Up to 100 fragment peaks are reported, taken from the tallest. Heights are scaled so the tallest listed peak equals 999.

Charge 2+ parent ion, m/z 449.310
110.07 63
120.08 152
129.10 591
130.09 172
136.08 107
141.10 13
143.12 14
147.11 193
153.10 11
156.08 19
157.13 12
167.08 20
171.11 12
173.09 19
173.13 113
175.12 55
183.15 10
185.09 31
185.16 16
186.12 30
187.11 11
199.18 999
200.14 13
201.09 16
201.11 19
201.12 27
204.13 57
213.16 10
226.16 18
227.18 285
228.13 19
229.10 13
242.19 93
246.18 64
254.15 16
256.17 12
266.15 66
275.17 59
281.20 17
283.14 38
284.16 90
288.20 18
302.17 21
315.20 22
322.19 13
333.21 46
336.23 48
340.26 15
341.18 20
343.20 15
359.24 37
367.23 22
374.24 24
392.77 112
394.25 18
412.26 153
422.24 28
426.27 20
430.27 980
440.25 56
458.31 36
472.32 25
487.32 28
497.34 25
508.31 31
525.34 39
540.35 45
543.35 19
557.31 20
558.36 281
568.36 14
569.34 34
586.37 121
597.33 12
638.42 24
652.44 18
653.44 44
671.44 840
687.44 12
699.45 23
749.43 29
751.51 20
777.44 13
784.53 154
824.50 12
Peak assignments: 147.11 [y1]; 246.18 [y2]; 333.21 [y3]; 430.27 [y4]; 558.36 [y5]; 671.44 [y6]; 336.23 [y6^2]; 784.53 [y7]; 392.77 [y7^2]; 227.18 [b2]; 340.26 [b3]; 652.44 [b6]; 751.51 [b7]; 129.10 [y1-H2O]; 130.09 [y1-NH3]; 315.20 [y3-H2O]; 412.26 [y4-H2O]; 540.35 [y5-H2O]; 653.44 [y6-H2O]; 199.18 [a2]; 167.08 [int PS-H2O]; 185.09 [int PS]; 187.11 [int SV]; 226.16 [int KP]; 242.19 [int LK]; 266.15 [int PSV-H2O]; 284.16 [int PSV]; 426.27 [int LKPS]
Proposed peptides:
#1 LILKPSVK, probability 99%
Modifications: none; Elemental formula: C43H80N10O10; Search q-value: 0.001; Precursor neutral mass: 896.605 Da; Residues whose order the peaks leave open: none

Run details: Enzymatic digestion was performed using trypsin. Measured on Orbitrap Exploris 480 (HCD).